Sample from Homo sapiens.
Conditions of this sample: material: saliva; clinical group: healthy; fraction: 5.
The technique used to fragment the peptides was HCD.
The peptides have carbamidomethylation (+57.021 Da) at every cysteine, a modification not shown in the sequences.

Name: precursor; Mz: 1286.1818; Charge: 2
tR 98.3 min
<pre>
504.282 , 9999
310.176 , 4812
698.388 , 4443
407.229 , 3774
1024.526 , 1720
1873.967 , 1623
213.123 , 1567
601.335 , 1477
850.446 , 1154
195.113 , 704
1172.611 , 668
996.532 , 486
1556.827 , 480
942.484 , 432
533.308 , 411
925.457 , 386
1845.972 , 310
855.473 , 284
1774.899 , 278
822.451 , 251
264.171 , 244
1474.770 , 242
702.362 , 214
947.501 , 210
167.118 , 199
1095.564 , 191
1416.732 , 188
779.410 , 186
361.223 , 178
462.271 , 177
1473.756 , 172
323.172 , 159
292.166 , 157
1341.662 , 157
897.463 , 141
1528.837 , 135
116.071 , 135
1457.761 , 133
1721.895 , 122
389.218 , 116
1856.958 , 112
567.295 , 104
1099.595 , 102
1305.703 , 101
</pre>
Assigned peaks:
116.071: y1
213.123: y2
310.176: y3
407.229: y4
504.282: y5
601.335: y6
698.388: y7
1721.895: y17
779.410: b8
850.446: b9
947.501: b10
1172.611: b12
1416.732: b14
1473.756: b15
1774.899: b18
1873.967: b19
195.113: y2-H2O
292.166: y3-H2O
389.218: y4-H2O
822.451: a9
1845.972: a19
323.172: internal PPQ
462.271: internal PPGPL
533.308: internal PPGPLA
567.295: internal PPQPF
1474.770: b15 isotope
Call: GPYPPGPLAPPQPFGPGFVPPPPPPP
Confidence: firm, 99%
Modifications: none | Matched intensity: 85% | Organism: Homo sapiens | Observed mass: 2570.349 Da | Residues whose order the peaks leave open: G1-L8, P11-Q12, P13-F14, P16-F18